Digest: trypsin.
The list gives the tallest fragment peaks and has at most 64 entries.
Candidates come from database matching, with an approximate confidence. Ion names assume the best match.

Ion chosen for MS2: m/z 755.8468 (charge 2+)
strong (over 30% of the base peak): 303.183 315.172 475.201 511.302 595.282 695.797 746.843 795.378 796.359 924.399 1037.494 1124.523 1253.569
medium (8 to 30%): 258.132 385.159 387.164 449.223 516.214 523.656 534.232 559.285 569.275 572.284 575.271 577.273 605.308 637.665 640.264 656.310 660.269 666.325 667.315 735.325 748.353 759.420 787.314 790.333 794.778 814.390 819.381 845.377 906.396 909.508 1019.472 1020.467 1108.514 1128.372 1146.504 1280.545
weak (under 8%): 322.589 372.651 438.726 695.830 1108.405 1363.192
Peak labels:
m/z 303.18: y2
m/z 595.28: y4
m/z 666.33: y5
m/z 795.38: y6
m/z 924.40: y7
m/z 1037.49: y8
m/z 1124.52: y9
m/z 1253.57: y10
m/z 387.16: b3
m/z 845.38: b7
m/z 449.22: y3-NH3
m/z 577.27: y4-H2O
m/z 906.40: y7-H2O
m/z 1019.47: y8-H2O
m/z 1020.47: y8-NH3
m/z 569.28: b5-H2O
m/z 746.84: precursor-H2O 2+
What it could be: {"AWESLEEAEYQR": "99%"}
Monoisotopic mass: 1509.6736 Da; Precursor mass error: +3.6 ppm; Matched intensity: 46%; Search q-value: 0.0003; Observed mass: 1509.679 Da; Residues whose order the peaks leave open: A1-W2, E9-Y10, Q11-R12